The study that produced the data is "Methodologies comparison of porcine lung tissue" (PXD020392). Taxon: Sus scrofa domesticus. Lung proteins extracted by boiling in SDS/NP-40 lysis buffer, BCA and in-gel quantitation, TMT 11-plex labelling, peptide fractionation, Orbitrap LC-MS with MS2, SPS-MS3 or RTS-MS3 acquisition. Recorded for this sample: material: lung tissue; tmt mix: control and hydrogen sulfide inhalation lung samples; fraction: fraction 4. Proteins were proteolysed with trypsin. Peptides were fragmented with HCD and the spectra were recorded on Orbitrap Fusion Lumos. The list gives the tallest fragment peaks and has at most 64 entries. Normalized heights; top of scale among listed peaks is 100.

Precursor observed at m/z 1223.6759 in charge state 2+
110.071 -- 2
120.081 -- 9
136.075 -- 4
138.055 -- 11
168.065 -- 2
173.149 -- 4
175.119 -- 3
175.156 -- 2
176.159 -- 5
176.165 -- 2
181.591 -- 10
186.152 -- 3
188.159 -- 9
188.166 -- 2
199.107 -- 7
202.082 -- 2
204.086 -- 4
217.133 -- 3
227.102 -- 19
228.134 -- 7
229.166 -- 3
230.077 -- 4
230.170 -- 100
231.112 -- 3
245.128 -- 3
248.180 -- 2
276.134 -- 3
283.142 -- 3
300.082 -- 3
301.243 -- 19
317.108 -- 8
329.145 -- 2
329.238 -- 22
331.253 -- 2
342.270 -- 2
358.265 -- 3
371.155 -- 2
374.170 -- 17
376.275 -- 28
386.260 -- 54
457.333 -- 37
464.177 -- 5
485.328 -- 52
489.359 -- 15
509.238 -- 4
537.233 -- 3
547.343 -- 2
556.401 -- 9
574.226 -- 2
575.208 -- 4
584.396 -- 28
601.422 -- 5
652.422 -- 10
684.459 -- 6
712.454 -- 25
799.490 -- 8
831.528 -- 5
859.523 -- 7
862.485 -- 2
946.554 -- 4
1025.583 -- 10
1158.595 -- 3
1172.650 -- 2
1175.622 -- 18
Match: [TMT6plex]-VGVVQFSNDVFPEFYLK[TMT6plex] (firm)
Modified residues: a TMT 6/10/11-plex tag on the N-terminus and a TMT 6/10/11-plex tag on K17
Molecular formula: C112[13C]8H178N22[15N]2O30
Mass error: +0.9 ppm
Bond coverage: 14 of 16
Observed mass: 2445.337 Da
Order taken from the database: N8-D9, P12-E13
Peak assignments:
110.071 -- 2 = ?
120.081 -- 9 = F immonium
136.075 -- 4 = Y immonium
138.055 -- 11 = ?
168.065 -- 2 = ?
173.149 -- 4 = ?
175.119 -- 3 = ?
175.156 -- 2 = ?
176.159 -- 5 = ?
176.165 -- 2 = ?
181.591 -- 10 = ?
186.152 -- 3 = ?
188.159 -- 9 = ?
188.166 -- 2 = ?
199.107 -- 7 = int(PE-CO)
202.082 -- 2 = int(SN)
204.086 -- 4 = ?
217.133 -- 3 = int(FP-CO)
227.102 -- 19 = int(PE)
228.134 -- 7 = int(VQ)
229.166 -- 3 = ?
230.077 -- 4 = int(ND)
230.170 -- 100 = intact tag
231.112 -- 3 = ?
245.128 -- 3 = int(FP)
248.180 -- 2 = ?
276.134 -- 3 = int(QF)
283.142 -- 3 = ?
300.082 -- 3 = ?
301.243 -- 19 = a1
317.108 -- 8 = int(SND)
329.145 -- 2 = int(NDV)
329.238 -- 22 = b1
331.253 -- 2 = ?
342.270 -- 2 = ?
358.265 -- 3 = a2
371.155 -- 2 = ?
374.170 -- 17 = int(FPE)
376.275 -- 28 = y1
386.260 -- 54 = b2
457.333 -- 37 = a3
464.177 -- 5 = int(FSND)
485.328 -- 52 = b3
489.359 -- 15 = y2
509.238 -- 4 = ?
537.233 -- 3 = int(PEFY)
547.343 -- 2 = ?
556.401 -- 9 = a4
574.226 -- 2 = ?
575.208 -- 4 = ?
584.396 -- 28 = b4
601.422 -- 5 = ?
652.422 -- 10 = y3
684.459 -- 6 = a5
712.454 -- 25 = b5
799.490 -- 8 = y4
831.528 -- 5 = a6
859.523 -- 7 = b6
862.485 -- 2 = ?
946.554 -- 4 = b7
1025.583 -- 10 = y6
1158.595 -- 3 = b9-NH3
1172.650 -- 2 = y7
1175.622 -- 18 = b9